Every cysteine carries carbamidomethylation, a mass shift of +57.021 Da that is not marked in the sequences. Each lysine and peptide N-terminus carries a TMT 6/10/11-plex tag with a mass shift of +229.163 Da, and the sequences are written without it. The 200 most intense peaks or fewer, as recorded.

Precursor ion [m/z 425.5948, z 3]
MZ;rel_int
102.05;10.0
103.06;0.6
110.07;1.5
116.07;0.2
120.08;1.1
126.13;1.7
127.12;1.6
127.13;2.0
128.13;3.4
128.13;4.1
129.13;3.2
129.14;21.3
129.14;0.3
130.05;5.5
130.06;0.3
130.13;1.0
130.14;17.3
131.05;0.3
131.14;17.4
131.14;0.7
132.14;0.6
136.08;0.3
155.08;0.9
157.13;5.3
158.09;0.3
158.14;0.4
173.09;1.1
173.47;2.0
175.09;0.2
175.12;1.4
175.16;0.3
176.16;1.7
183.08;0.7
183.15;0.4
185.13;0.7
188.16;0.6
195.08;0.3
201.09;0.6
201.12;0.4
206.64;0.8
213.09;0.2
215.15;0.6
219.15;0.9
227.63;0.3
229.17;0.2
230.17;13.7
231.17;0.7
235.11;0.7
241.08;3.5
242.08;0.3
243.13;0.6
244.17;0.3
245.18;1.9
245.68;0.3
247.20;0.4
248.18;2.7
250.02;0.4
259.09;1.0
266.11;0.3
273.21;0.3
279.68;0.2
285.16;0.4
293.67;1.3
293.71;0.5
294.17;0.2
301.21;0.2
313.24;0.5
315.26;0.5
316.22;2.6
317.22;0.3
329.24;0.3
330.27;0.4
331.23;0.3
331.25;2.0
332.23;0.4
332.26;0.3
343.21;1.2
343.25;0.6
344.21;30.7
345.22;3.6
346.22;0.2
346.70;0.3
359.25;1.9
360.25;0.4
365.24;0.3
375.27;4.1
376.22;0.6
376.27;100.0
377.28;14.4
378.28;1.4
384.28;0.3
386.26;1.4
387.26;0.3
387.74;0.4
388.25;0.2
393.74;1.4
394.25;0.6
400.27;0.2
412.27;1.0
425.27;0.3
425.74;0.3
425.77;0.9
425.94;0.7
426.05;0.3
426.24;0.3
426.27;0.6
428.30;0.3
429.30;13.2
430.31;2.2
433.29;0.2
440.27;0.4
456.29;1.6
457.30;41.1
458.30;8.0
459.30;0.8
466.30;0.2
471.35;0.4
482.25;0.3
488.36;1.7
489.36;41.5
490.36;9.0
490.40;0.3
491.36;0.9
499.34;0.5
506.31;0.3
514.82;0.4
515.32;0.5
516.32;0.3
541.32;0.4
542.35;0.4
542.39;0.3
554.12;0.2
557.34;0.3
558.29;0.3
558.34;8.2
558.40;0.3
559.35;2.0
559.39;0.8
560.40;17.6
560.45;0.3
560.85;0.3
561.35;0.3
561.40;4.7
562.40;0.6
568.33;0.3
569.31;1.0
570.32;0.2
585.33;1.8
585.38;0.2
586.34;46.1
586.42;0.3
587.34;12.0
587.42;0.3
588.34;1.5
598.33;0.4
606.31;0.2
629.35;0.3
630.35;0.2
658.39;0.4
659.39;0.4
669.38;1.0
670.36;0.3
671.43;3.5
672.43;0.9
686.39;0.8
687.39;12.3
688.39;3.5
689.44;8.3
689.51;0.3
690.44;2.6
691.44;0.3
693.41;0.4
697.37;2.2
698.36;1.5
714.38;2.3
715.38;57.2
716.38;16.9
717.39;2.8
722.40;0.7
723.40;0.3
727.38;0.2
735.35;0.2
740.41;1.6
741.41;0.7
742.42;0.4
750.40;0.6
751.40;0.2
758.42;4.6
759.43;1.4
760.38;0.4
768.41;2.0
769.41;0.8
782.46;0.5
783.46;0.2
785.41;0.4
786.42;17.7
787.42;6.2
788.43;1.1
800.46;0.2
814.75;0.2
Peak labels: 376.27 -> y1, 489.36 -> y2, 245.18 -> y2²⁺, 560.40 -> y3, 689.44 -> y4, 344.21 -> b1, 457.30 -> b2, 586.34 -> b3, 715.38 -> b4, 786.42 -> b5, 359.25 -> y1-NH3, 471.35 -> y2-H2O, 671.43 -> y4-H2O, 800.46 -> y5-H2O, 440.27 -> b2-NH3, 568.33 -> b3-H2O, 569.31 -> b3-NH3, 697.37 -> b4-H2O, 698.36 -> b4-NH3, 768.41 -> b5-H2O, 316.22 -> a1, 429.30 -> a2, 558.34 -> a3, 687.39 -> a4, 758.42 -> a5, 157.13 -> int AI-CO, 173.09 -> int EA-CO, 183.08 -> int EA-H2O, 185.13 -> int AI, 201.09 -> int EA, 241.08 -> int EE-H2O, 243.13 -> int LE, 259.09 -> int EE, 102.05 -> E immonium, 230.17 -> whole tag, 126.13 -> tag reporter, 127.12 -> tag reporter, 127.13 -> tag reporter, 128.13 -> tag reporter, 128.13 -> tag reporter, 129.13 -> tag reporter, 129.14 -> tag reporter, 129.14 -> tag reporter, 130.13 -> tag reporter, 130.14 -> tag reporter, 131.14 -> tag reporter, 131.14 -> tag reporter, 103.06 -> E immonium+i, 132.14 -> tag reporter+i, 158.14 -> int AI-CO+i, 231.17 -> whole tag+i, 242.08 -> int EE-H2O+i, 245.68 -> y2²⁺+i, 317.22 -> a1+i, 345.22 -> b1+i, 346.22 -> b1+2i, 360.25 -> y1-NH3+i, 377.28 -> y1+i, 378.28 -> y1+2i, 430.31 -> a2+i, 458.30 -> b2+i, 459.30 -> b2+2i, 490.36 -> y2+i, 491.36 -> y2+2i, 559.35 -> a3+i, 570.32 -> b3-NH3+i, 587.34 -> b3+i, 588.34 -> b3+2i, 672.43 -> y4-H2O+i, 688.39 -> a4+i, 690.44 -> y4+i, 691.44 -> y4+2i, 716.38 -> b4+i, 717.39 -> b4+2i, 759.43 -> a5+i, 769.41 -> b5-H2O+i, 787.42 -> b5+i, 788.43 -> b5+2i
Proposed sequence: NLEEAIK
Certainty: 99%
PTMs: only the fixed ones
Chemical formula: C51[13C]8H101N11[15N]2O17
Precursor mass error: -1.7 ppm
Intensity explained: 88%
Cleavages seen: 6 of 6
Protein match: peptidylprolyl isomerase (CTHT_0046150, G0S9J9)
Protein's organism: Chaetomium thermophilum
Precursor neutral mass: 1273.763 Da

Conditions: The biological source of the sample is Thermochaetoides thermophila. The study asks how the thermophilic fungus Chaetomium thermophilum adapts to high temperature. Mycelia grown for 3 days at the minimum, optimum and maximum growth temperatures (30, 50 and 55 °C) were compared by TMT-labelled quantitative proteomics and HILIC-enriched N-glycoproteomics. The peptides come from proteins digested with trypsin. How were the spectra acquired? On Q Exactive Plus, using HCD.